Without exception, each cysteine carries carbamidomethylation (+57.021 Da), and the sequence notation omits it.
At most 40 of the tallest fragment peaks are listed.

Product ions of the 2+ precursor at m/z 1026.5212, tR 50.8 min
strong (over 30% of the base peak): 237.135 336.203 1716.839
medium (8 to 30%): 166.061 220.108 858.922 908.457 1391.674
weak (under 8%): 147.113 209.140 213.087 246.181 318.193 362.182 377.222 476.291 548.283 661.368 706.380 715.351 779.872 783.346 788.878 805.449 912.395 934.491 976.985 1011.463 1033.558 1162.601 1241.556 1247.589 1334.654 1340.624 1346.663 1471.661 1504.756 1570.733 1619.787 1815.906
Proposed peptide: VHVPDIGGDEVEVTEVMVK
Conf.: almost certain, 99%
PTMs: none
Calculated mass: 2051.0245 Da
Precursor mass error: +1.6 ppm
Share of listed intensity explained: 89%
Cleavages seen: 16 of 18
Protein match: Acetyltransferase component of pyruvate dehydrogenase complex (aceF, A0A6L9JLF1)
Position in protein: 111-129
Protein's organism: Photorhabdus laumondii
Order not fixed by the main ion series: G8-D9, T14-E15
Fragment assignments: y(1) +K at 147.11 | y(2) +V at 246.18 | y(3) +M at 377.22 | y(4) +V at 476.29 | y(6) +TE at 706.38 | y(7) +V at 805.45 | y(8) +E at 934.49 | y(9) +V at 1033.56 | y(10) +E at 1162.60 | y(12) +GD at 1334.65 | y(13) +G at 1391.67 | y(14) +I at 1504.76 | y(15) +D at 1619.79 | y(16) +P at 1716.84 | y(16)^2 at 858.92 | y(17) +V at 1815.91 | y(17)^2 at 908.46 | y(18)^2 +H at 976.99 | b(2) +VH at 237.14 | b(3) +V at 336.20 | b(5) +PD at 548.28 | b(6) +I at 661.37 | b(12) at 1247.59 | b(13) +V at 1346.66 | b(15)^2 +TE at 788.88 | b(3)-18 at 318.19 | b(14)-18^2 at 715.35 | b(15)-18^2 at 779.87 | a(2) at 209.14 | int. PD at 213.09

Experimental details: Sample origin: Photorhabdus laumondii. Cleavage enzyme: trypsin. The instrument was Q Exactive.